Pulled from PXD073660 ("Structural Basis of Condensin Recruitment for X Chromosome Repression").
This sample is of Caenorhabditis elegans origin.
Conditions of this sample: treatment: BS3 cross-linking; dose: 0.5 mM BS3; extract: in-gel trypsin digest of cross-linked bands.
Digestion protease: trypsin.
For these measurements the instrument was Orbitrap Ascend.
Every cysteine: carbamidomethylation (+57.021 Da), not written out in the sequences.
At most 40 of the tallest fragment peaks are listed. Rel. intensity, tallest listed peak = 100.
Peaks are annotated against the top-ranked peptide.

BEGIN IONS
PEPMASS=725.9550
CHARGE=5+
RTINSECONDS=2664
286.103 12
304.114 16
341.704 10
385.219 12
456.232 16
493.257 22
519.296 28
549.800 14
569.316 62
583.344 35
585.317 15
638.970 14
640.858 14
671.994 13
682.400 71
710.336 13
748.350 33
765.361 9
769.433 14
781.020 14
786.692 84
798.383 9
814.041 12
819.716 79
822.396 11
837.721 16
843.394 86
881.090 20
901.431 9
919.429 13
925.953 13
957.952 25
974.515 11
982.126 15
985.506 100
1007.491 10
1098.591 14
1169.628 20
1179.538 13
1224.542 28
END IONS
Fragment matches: [(519.296, "y10++"), (583.344, "y11++ +K"), (640.858, "y12++ +D"), (957.952, "y17++"), (638.970, "y17+++"), (1007.491, "y18++ +V"), (671.994, "y18+++"), (710.336, "y19+++ +D"), (748.350, "y20+++ +N"), (1179.538, "y21++ +D"), (786.692, "y21+++"), (819.716, "y22+++ +V"), (843.394, "y23+++ +A"), (881.090, "y24+++ +I"), (919.429, "y25+++ +D"), (982.126, "y27+++ +ST"), (456.232, "b4+"), (569.316, "b5+ +L"), (682.400, "b6+ +I"), (341.704, "b6++"), (769.433, "b7+ +S"), (385.219, "b7++"), (985.506, "b9+ +TD"), (493.257, "b9++"), (1098.591, "b10+ +I"), (549.800, "b10++"), (1169.628, "b11+ +A"), (585.317, "b11++"), (925.953, "y17-CH4SO++"), (798.383, "b15-NH3++"), (286.103, "internal STD-H2O"), (304.114, "internal STD")]
First choice: RNANLISTDIAVDNDVNM(+15.99)EEDDKPGPSRPATVR
Estimated confidence: firm
Elemental formula: C148H245N47O57S | Monoisotopic mass: 3624.7438 Da | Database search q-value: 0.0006 | Neutral mass: 3624.739 Da